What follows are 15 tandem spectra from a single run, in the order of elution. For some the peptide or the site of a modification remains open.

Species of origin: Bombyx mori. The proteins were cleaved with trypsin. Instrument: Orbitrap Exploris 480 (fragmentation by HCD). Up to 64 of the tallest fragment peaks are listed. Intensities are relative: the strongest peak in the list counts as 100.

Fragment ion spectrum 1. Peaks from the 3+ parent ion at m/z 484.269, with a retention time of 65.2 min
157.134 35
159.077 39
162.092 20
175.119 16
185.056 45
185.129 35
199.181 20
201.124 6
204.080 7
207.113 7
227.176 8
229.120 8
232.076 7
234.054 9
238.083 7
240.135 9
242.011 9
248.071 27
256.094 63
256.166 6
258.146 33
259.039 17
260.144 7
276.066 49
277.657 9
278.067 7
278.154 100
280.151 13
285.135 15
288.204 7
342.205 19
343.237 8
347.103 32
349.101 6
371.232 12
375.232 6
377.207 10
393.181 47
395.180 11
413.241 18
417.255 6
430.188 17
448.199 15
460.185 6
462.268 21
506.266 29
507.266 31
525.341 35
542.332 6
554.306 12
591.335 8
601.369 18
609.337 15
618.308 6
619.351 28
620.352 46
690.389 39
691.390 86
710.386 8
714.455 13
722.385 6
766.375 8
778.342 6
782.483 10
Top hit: LLKEDAATFSSLR
Chance of being right: 0.90
Could also be: none close
Fragment assignments: 175.12 (y1) | 199.18 (a2) | 227.18 (b2) | 288.20 (y2) | 375.23 (y3) | 462.27 (y4) | 609.34 (y5) | 710.39 (y6)
Probably co-isolated: DC[Carbamidomethyl]ALIDMK (2+, m/z 483.23): 276.07 (b2) | 278.15 (y2) | 347.10 (b3) | 393.18 (y3) | 460.19 (b4) | 506.27 (y4) | 619.35 (y5) | 690.39 (y6)

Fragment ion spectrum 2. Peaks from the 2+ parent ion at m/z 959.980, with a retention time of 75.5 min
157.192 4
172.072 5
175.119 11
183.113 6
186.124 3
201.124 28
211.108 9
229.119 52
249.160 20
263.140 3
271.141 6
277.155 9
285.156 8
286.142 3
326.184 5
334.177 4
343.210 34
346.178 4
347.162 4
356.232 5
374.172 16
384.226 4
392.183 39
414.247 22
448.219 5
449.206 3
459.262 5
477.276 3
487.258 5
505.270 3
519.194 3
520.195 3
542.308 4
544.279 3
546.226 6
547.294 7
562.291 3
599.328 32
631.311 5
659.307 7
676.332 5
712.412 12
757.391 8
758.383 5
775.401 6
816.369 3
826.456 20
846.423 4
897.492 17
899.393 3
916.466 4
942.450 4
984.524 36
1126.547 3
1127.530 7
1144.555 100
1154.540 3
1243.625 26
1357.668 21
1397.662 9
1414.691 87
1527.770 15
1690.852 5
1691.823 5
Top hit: EVYIGNVC[Carbamidomethyl]SANLGQAPAR
Chance of being right: 0.99
Could also be: none close
Fragment assignments: 172.07 (GN internal) | 175.12 (y1) | 201.12 (a2) | 211.11 (b2-H2O) | 229.12 (b2) | 249.16 (YI-CO internal) | 263.14 (VY internal) | 271.14 (GNV internal) | 277.16 (YI internal) | 285.16 (IGN internal) | 326.18 (y3-NH3) | 334.18 (YIG internal) | 343.21 (y3) | 374.17 (b3-H2O) | 384.23 (IGNV internal) | 392.18 (b3) | 414.25 (y4) | 448.22 (YIGN internal) | 487.26 (b4-H2O) | 505.27 (b4) | 542.31 (y5) | 544.28 (b5-H2O) | 562.29 (b5) | 599.33 (y6) | 659.31 (b6-NH3) | 676.33 (b6) | 712.41 (y7) | 757.39 (b7-H2O) | 775.40 (b7) | 826.46 (y8) | 897.49 (y9) | 984.52 (y10) | 1126.55 (y11-H2O) | 1127.53 (y11-NH3) | 1144.56 (y11) | 1243.63 (y12) | 1357.67 (y13) | 1397.66 (y14-NH3) | 1414.69 (y14) | 1527.77 (y15) | 1690.85 (y16)

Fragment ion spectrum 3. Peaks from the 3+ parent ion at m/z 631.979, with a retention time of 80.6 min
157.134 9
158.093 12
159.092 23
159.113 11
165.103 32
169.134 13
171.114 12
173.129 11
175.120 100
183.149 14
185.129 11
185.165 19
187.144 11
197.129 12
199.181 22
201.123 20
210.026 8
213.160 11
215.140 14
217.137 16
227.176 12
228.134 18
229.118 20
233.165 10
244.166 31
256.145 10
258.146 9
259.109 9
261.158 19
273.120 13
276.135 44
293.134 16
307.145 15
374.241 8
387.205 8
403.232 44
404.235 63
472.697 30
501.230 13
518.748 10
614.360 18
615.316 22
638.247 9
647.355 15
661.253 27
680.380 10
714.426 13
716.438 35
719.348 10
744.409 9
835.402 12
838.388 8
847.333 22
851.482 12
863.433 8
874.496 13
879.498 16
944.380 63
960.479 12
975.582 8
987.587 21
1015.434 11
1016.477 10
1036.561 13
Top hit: KVLVEFYAPWC[Carbamidomethyl]GHC[Carbamidomethyl]K
Chance of being right: 0.95
Could also be: none close
Fragment assignments: 159.09 (imm(W)) | 307.15 (y2) | 472.70 (y7^2) | 501.23 (y4) | 638.25 (PWC[Carbamidomethyl]GH internal) | 661.25 (y5) | 716.44 (b6) | 847.33 (y6) | 879.50 (b7) | 944.38 (y7) | 1015.43 (y8)

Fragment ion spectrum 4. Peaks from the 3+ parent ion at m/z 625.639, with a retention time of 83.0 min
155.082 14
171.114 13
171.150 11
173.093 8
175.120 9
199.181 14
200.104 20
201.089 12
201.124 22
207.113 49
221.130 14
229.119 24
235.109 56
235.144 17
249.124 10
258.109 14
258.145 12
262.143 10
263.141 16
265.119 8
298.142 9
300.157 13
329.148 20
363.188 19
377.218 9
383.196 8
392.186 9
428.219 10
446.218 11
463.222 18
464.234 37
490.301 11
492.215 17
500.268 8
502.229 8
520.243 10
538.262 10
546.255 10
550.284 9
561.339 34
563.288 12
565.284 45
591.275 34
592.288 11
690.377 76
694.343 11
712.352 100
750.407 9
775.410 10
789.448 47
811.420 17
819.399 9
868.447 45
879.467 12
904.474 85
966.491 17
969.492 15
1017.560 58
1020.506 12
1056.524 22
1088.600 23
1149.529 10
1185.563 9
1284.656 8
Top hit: AGAEYVVESTGVFTTTDK
Chance of being right: 0.99
Could also be: none close
Fragment assignments: 173.09 (y3-H2O^2) | 200.10 (b3) | 258.11 (GAE internal) | 258.15 (TGV internal) | 262.14 (y2) | 329.15 (b4) | 363.19 (y3) | 392.19 (EYV internal) | 446.22 (y4-H2O) | 464.23 (y4) | 492.22 (b5) | 520.24 (y10-NH3^2) | 563.29 (a6) | 565.28 (y5) | 591.28 (b6) | 694.34 (y6-H2O) | 712.35 (y6) | 811.42 (y7) | 819.40 (b8) | 868.45 (y8) | 969.49 (y9) | 1056.52 (y10) | 1185.56 (y11) | 1284.66 (y12)
Probably co-isolated: YALDVEAITTR (2+, m/z 626.33): 175.12 (y1) | 235.11 (b2) | 377.22 (y3) | 463.22 (b4) | 490.30 (y4) | 561.34 (y5) | 690.38 (y6) | 789.45 (y7) | 904.47 (y8) | 1017.56 (y9) | 1088.60 (y10)

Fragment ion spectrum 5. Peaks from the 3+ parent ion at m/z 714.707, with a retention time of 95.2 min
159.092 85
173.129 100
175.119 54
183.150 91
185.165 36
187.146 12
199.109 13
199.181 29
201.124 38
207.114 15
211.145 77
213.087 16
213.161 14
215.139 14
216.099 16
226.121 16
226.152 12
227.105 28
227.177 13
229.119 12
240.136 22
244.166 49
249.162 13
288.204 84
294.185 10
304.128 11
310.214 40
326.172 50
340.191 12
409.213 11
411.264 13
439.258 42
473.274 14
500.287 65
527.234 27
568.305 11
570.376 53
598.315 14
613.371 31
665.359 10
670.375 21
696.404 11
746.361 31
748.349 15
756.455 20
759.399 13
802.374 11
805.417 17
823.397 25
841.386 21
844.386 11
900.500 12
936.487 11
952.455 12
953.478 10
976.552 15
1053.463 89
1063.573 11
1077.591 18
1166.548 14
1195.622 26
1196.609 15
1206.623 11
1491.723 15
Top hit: IVPIVEPEVLPDGEHDLDR
Chance of being right: 0.90
Could also be: none close
Fragment assignments: 175.12 (y1) | 185.17 (a2) | 213.16 (b2) | 310.21 (b3) | 326.17 (VEP internal) | 439.26 (PIVE internal) | 527.23 (y9^2) | 746.36 (y13^2) | 802.37 (y14-NH3^2) | 841.39 (y7) | 1053.46 (y9) | 1166.55 (y10) | 1491.72 (y13)

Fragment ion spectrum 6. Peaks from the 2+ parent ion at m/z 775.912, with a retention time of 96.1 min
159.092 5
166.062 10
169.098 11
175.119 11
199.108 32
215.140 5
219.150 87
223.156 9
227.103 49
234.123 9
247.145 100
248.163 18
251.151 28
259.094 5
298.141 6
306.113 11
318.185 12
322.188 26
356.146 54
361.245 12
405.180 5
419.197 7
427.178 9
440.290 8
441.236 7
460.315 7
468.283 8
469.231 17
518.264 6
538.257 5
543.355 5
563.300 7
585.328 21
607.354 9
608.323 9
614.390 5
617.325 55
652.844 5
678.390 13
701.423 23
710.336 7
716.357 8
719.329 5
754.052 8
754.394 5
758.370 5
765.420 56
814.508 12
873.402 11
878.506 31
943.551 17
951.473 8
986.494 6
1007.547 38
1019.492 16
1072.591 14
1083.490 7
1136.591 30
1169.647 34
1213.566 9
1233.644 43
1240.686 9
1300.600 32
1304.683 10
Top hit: VFAPEEISAM[Oxidation]VLTK
Chance of being right: 0.99
Could also be: none close
Fragment assignments: 169.10 (AP internal) | 199.11 (PE-CO internal) | 215.14 (LT internal) | 219.15 (a2) | 227.10 (PE internal) | 247.15 (b2) | 248.16 (y2) | 259.09 (EE internal) | 298.14 (APE internal) | 306.11 (SAM[Oxidation] internal) | 318.19 (b3) | 356.15 (PEE internal) | 361.25 (y3) | 405.18 (SAM[Oxidation]V internal) | 419.20 (ISAM[Oxidation] internal) | 460.32 (y4) | 469.23 (PEEI internal) | 543.36 (y5-CH4SO) | 585.33 (y11-CH4SO^2) | 607.35 (y5) | 608.32 (y11-H2O^2) | 614.39 (y6-CH4SO) | 617.33 (y11^2) | 652.84 (y12^2) | 678.39 (y6) | 701.42 (y7-CH4SO) | 765.42 (y7) | 814.51 (y8-CH4SO) | 878.51 (y8) | 943.55 (y9-CH4SO) | 1007.55 (y9) | 1072.59 (y10-CH4SO) | 1136.59 (y10) | 1169.65 (y11-CH4SO) | 1233.64 (y11) | 1240.69 (y12-CH4SO) | 1304.68 (y12)

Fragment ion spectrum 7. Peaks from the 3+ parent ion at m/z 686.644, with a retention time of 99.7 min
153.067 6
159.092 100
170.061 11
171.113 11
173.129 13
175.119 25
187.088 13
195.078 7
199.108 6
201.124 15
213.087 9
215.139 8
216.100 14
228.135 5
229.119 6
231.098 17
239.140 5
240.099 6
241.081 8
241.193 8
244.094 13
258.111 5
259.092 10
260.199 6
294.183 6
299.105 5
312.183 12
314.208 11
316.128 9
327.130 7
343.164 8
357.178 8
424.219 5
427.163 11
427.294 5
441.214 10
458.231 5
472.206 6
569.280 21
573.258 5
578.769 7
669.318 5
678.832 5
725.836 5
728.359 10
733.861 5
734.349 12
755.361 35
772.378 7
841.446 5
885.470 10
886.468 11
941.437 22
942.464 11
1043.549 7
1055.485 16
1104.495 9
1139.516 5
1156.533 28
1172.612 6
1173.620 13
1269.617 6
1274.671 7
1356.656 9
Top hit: EEWEQSITNWWQEHR
Chance of being right: 0.99
Could also be: none close
Fragment assignments: 159.09 (imm(W)) | 173.13 (SI-CO internal) | 175.12 (y1) | 201.12 (SI internal) | 215.14 (IT internal) | 216.10 (QS internal) | 231.10 (a2) | 240.10 (EQ-H2O internal) | 241.08 (b2-H2O) | 258.11 (EQ internal) | 259.09 (b2) | 312.18 (y2) | 316.13 (EW internal) | 427.16 (b3-H2O) | 569.28 (y4) | 578.77 (y8^2) | 678.83 (y10^2) | 733.86 (y11-H2O^2) | 734.35 (y11-NH3^2) | 755.36 (y5) | 941.44 (y6) | 1055.49 (y7) | 1139.52 (y8-NH3) | 1156.53 (y8) | 1269.62 (y9) | 1356.66 (y10)

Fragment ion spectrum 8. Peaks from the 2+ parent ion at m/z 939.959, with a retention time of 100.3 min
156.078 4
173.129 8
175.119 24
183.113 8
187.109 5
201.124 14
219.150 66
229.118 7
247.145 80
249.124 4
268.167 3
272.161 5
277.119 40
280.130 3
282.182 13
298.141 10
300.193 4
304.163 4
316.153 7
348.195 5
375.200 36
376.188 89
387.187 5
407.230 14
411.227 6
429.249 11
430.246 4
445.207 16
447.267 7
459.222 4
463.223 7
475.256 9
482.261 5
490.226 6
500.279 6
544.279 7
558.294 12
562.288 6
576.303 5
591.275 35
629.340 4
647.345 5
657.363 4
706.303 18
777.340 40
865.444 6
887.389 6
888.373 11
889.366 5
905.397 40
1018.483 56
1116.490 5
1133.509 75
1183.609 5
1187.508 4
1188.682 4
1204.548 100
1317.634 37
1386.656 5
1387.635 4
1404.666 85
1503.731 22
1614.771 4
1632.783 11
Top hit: VFEVSLADLQADTDAER
Chance of being right: 0.99
Could also be: none close
Fragment assignments: 173.13 (SL-CO internal) | 175.12 (y1) | 183.11 (SL-H2O internal) | 187.11 (VS internal) | 201.12 (SL internal) | 219.15 (a2) | 229.12 (EV internal) | 247.15 (b2) | 249.12 (FE-CO internal) | 272.16 (SLA internal) | 277.12 (FE internal) | 282.18 (VSL-H2O internal) | 298.14 (EVS-H2O internal) | 300.19 (VSL internal) | 304.16 (y2) | 316.15 (EVS internal) | 348.20 (a3) | 375.20 (y3) | 376.19 (b3) | 387.19 (SLAD internal) | 463.22 (FEVS internal) | 475.26 (b4) | 490.23 (y4) | 544.28 (b5-H2O) | 562.29 (b5) | 591.28 (y5) | 657.36 (b6-H2O) | 706.30 (y6) | 777.34 (y7) | 887.39 (y8-H2O) | 888.37 (y8-NH3) | 905.40 (y8) | 1018.48 (y9) | 1116.49 (y10-NH3) | 1133.51 (y10) | 1204.55 (y11) | 1317.63 (y12) | 1386.66 (y13-H2O) | 1387.64 (y13-NH3) | 1404.67 (y13) | 1503.73 (y14) | 1614.77 (y15-H2O) | 1632.78 (y15)

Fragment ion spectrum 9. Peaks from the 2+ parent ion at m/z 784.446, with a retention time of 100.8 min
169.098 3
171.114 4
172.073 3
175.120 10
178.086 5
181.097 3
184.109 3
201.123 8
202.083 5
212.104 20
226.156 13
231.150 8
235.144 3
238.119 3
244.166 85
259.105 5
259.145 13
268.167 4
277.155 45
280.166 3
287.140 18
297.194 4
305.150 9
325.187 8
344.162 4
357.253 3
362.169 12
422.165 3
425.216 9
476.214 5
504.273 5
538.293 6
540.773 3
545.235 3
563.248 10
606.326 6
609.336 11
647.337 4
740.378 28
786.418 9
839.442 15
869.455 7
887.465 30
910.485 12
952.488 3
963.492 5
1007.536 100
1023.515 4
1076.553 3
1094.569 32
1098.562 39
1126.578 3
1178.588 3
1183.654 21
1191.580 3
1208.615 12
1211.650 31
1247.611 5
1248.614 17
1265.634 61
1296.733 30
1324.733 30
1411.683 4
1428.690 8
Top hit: [Gln->pyro-Glu]-QRYELLTPNIIPK
Chance of being right: 0.90
Could also be: none close
Fragment assignments: 226.16 (y2-H2O) | 244.17 (y2) | 325.19 (PNI internal) | 357.25 (y3) | 606.33 (b10^2) | 786.42 (b6) | 869.46 (b7-H2O) | 887.47 (b7) | 1098.56 (b9) | 1183.65 (a10) | 1211.65 (b10) | 1296.73 (a11) | 1324.73 (b11)

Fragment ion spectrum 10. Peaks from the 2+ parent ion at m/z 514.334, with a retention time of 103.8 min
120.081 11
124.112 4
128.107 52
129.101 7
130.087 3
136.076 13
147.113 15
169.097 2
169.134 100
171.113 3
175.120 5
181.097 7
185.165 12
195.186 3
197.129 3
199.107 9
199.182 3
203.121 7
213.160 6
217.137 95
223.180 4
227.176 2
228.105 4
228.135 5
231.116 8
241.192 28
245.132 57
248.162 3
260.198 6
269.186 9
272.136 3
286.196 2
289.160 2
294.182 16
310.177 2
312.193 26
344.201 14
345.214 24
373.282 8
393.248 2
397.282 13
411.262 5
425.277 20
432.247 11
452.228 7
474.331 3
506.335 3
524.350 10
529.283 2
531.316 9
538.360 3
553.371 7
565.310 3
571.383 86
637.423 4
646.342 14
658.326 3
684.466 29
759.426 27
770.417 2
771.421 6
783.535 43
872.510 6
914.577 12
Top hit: LMVIPTLIK
Chance of being right: 0.99
Could also be: none close
Fragment assignments: 129.10 (y1-H2O) | 130.09 (y1-NH3) | 147.11 (y1) | 171.11 (PT-CO internal) | 181.10 (PT-H2O internal) | 185.17 (VI-CO internal) | 199.11 (PT internal) | 199.18 (LI-CO internal) | 203.12 (MV-CO internal) | 213.16 (VI internal) | 217.14 (a2) | 227.18 (LI internal) | 231.12 (MV internal) | 245.13 (b2) | 260.20 (y2) | 286.20 (y5^2) | 294.18 (IPT-H2O internal) | 312.19 (IPT internal) | 344.20 (b3) | 373.28 (y3) | 411.26 (VIPT internal) | 425.28 (IPTL internal) | 474.33 (y4) | 553.37 (y5-H2O) | 571.38 (y5) | 684.47 (y6) | 783.54 (y7) | 914.58 (y8)

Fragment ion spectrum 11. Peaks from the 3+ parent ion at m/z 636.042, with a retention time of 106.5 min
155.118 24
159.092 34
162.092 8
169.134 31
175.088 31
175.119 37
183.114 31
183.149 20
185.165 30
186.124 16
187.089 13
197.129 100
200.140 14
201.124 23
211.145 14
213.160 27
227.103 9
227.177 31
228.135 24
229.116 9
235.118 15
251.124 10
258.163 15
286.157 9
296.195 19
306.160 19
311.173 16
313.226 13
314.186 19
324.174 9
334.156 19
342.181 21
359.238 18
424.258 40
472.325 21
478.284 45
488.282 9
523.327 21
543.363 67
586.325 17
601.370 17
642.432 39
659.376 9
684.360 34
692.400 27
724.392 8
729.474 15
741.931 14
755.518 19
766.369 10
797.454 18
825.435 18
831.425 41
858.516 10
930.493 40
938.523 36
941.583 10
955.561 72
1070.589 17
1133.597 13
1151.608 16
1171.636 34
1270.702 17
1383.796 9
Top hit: GKLPIINNDGELVALIAR
Chance of being right: 0.90
Could also be: none close
Fragment assignments: 175.12 (y1) | 186.12 (b2) | 359.24 (y3) | 472.33 (y4) | 543.36 (y5) | 642.43 (y6) | 755.52 (y7) | 941.58 (y9) | 1133.60 (b11-H2O) | 1151.61 (b11)

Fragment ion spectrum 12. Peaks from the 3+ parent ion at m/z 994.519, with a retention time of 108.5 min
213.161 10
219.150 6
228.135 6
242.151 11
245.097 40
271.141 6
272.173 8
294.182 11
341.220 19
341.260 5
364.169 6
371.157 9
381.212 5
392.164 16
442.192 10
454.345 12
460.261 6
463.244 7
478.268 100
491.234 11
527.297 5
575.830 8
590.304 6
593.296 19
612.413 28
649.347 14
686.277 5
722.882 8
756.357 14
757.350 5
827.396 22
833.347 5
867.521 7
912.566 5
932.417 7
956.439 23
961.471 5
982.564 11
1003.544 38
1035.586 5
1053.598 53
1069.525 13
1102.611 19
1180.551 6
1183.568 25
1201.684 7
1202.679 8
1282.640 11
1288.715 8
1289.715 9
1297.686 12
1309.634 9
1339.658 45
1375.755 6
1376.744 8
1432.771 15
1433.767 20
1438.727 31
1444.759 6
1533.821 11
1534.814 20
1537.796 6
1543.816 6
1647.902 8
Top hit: KVIISAPSADAPM[Oxidation]FVVGVNLEAYDPSFK
Chance of being right: 0.99
Could also be: none close
Fragment assignments: 213.16 (VI internal) | 228.14 (NL internal) | 245.10 (PM[Oxidation] internal) | 271.14 (GVN internal) | 294.18 (y2) | 341.26 (b3) | 371.16 (PSAD internal) | 381.21 (y3) | 392.16 (PM[Oxidation]F internal) | 442.19 (PSADA internal) | 454.35 (b4) | 460.26 (y4-H2O) | 478.27 (y4) | 491.23 (PM[Oxidation]FV internal) | 527.30 (b11^2) | 575.83 (b12^2) | 590.30 (PM[Oxidation]FVV internal) | 593.30 (y5) | 612.41 (b6) | 649.35 (b13^2) | 722.88 (b14^2) | 756.36 (y6) | 827.40 (y7) | 956.44 (y8) | 982.56 (b10) | 1035.59 (b11-H2O) | 1053.60 (b11) | 1069.53 (y9) | 1183.57 (y10) | 1282.64 (y11) | 1297.69 (b13) | 1339.66 (y12) | 1438.73 (y13) | 1444.76 (b14) | 1537.80 (y14) | 1543.82 (b15)

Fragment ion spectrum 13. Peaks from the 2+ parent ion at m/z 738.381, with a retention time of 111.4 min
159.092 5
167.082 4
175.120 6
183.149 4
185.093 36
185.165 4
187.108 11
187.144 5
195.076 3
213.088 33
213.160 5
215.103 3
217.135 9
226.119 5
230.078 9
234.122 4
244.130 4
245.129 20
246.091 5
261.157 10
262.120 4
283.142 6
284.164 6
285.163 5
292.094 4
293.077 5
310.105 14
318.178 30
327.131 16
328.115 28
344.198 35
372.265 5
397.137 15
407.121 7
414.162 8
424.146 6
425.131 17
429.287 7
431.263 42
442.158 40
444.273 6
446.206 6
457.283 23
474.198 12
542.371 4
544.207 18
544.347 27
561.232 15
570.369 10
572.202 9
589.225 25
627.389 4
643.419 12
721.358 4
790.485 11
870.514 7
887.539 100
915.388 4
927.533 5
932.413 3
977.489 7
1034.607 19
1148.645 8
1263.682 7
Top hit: DPDNFPFVILGNK
Chance of being right: 0.99
Could also be: none close
Fragment assignments: 185.09 (a2) | 185.17 (VI-CO internal) | 195.08 (b2-H2O) | 213.09 (b2) | 213.16 (VI internal) | 217.14 (FP-CO internal) | 230.08 (DN internal) | 244.13 (y2-NH3) | 245.13 (FP internal) | 261.16 (y2) | 262.12 (NF internal) | 310.11 (b3-H2O) | 318.18 (y3) | 327.13 (PDN internal) | 328.12 (b3) | 344.20 (PFV internal) | 414.16 (a4) | 424.15 (b4-H2O) | 425.13 (b4-NH3) | 431.26 (y4) | 442.16 (b4) | 444.27 (y8^2) | 457.28 (PFVI internal) | 474.20 (PDNF internal) | 544.35 (y5) | 561.23 (a5) | 570.37 (PFVIL internal) | 572.20 (b5-NH3) | 589.23 (b5) | 627.39 (PFVILG internal) | 643.42 (y6) | 790.49 (y7) | 870.51 (y8-NH3) | 887.54 (y8) | 915.39 (b8-NH3) | 932.41 (b8) | 1034.61 (y9) | 1148.65 (y10) | 1263.68 (y11)

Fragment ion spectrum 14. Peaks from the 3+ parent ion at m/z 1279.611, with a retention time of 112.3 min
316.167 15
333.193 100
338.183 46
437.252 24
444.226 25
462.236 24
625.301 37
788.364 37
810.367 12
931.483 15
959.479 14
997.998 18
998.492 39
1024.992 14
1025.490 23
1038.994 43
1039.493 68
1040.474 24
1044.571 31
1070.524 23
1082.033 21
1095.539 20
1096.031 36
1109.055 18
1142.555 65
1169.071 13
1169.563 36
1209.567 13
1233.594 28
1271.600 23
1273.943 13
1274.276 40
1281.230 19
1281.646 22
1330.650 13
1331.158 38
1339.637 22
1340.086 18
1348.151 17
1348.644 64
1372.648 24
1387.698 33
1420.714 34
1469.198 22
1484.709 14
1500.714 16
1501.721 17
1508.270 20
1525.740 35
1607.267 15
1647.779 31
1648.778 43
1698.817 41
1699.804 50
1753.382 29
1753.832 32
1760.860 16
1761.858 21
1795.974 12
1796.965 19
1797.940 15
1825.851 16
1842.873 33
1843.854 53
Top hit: RPFGISC[Carbamidomethyl]LIGGFDYDGSPHLFQTEPSGIYYEWK
Chance of being right: 0.99
Could also be: none close
Fragment assignments: 316.17 (y2-NH3) | 333.19 (y2) | 444.23 (y3-H2O) | 462.24 (y3) | 625.30 (y4) | 788.36 (y5) | 931.48 (b8) | 998.00 (y16^2) | 998.49 (y16^2 isotope) | 1038.99 (b19^2) | 1039.49 (b19^2 isotope) | 1044.57 (b9) | 1095.54 (b20^2) | 1142.56 (y9) | 1169.07 (b21^2) | 1169.56 (b21^2 isotope) | 1271.60 (y10) | 1273.94 (p-NH3^3) | 1274.28 (p-NH3^3 isotope) | 1339.64 (b24-NH3^2) | 1348.15 (b24^2) | 1372.65 (y11) | 1420.71 (b13) | 1500.71 (y12) | 1501.72 (y26-NH3^2) | 1647.78 (y13) | 1648.78 (y13 isotope) | 1698.82 (b15) | 1760.86 (y14) | 1761.86 (y14 isotope) | 1825.85 (b17-NH3) | 1842.87 (b17)

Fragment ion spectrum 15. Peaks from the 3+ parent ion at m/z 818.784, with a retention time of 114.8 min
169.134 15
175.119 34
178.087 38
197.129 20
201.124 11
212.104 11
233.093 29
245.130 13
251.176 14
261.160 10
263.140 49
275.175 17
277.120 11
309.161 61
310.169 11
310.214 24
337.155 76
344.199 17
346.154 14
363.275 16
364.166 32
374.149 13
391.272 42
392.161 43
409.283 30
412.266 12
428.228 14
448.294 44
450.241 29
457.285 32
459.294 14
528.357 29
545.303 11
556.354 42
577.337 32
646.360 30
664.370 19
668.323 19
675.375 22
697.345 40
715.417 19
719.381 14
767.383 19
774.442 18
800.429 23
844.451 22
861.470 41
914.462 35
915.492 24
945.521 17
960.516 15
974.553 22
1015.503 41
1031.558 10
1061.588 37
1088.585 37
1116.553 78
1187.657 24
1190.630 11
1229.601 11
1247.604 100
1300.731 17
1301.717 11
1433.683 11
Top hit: MNSVLQVVGGVSLAALAEGLALADR
Chance of being right: 0.60
Could also be: something else, 0.40
Fragment assignments: 175.12 (y1) | 545.30 (y5) | 715.42 (y7) | 844.45 (y8) | 915.49 (y9)